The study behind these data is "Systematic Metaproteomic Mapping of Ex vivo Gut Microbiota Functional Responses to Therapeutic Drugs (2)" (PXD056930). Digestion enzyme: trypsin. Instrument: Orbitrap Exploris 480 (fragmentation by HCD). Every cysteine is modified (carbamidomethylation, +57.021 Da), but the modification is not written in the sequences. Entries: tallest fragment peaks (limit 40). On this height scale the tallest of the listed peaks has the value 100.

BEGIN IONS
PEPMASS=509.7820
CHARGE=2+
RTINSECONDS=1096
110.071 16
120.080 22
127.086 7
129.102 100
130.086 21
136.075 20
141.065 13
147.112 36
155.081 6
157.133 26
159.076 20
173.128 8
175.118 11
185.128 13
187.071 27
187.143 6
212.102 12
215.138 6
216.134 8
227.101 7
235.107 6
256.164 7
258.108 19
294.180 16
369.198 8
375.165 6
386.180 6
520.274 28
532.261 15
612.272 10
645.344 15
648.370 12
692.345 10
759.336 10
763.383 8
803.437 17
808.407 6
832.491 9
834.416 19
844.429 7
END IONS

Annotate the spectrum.
120.08 is imm F, 129.10 is y1-H2O, 130.09 is y1-NH3, 147.11 is y1, 159.08 is a2, 187.07 is b2, 258.11 is b3, 294.18 is y2, 520.27 is y4, 648.37 is y5, 832.49 is y7

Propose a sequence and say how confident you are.
GEALKPEFK (prob. 99%)

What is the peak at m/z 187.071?
m/z: 187.071 | Ion: b2 | Description: the first 2 residues (GE), charge 1+

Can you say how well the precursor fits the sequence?
From the calculated m/z, 509.7820, an error of 0.0 ppm follows.